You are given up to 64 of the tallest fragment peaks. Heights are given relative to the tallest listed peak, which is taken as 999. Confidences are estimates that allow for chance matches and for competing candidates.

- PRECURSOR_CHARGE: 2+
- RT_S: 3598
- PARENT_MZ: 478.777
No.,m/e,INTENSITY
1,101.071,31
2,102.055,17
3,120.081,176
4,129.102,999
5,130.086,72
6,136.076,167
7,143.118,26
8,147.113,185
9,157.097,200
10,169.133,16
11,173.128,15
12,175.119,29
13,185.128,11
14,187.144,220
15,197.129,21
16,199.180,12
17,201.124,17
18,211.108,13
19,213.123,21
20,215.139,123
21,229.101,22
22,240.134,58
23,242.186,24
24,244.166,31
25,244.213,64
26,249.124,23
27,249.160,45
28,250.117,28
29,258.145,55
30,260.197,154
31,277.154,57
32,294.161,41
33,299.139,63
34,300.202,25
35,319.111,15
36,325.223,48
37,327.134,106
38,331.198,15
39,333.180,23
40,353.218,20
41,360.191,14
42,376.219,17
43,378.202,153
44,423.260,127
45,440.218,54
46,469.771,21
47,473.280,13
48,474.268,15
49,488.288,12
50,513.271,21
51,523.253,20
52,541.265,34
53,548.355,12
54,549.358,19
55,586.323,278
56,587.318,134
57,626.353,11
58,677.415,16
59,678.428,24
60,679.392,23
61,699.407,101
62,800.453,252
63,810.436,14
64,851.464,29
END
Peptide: GVTLYYLK - 0.50; or GVTIYYLK - 0.50
Observed mass: 955.539 Da
Assignments, assuming the first: 147.113 y1, 260.197 y2, 423.260 y3, 586.323 y4, 699.407 y5, 800.453 y6, 157.097 b2, 258.145 b3, 810.436 b7, 130.086 y1-NH3, 242.186 y2-H2O, 240.134 b3-H2O, 353.218 b4-H2O, 129.102 a2, 469.771 p-H2O^2, 173.128 int VT-CO, 187.144 int TL-CO, 197.129 int TL-H2O, 201.124 int VT, 215.139 int TL, 249.160 int LY-CO, 277.154 int LY, 299.139 int YY-CO, 327.134 int YY, 360.191 int TLY-H2O, 378.202 int TLY, 440.218 int LYY, 541.265 int TLYY, 136.076 Imm-Y

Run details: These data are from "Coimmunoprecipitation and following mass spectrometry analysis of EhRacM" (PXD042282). The sample originates from Entamoeba histolytica HM-1:IMSS. Enzymatic digestion was performed using trypsin. Instrument: Orbitrap Fusion Lumos.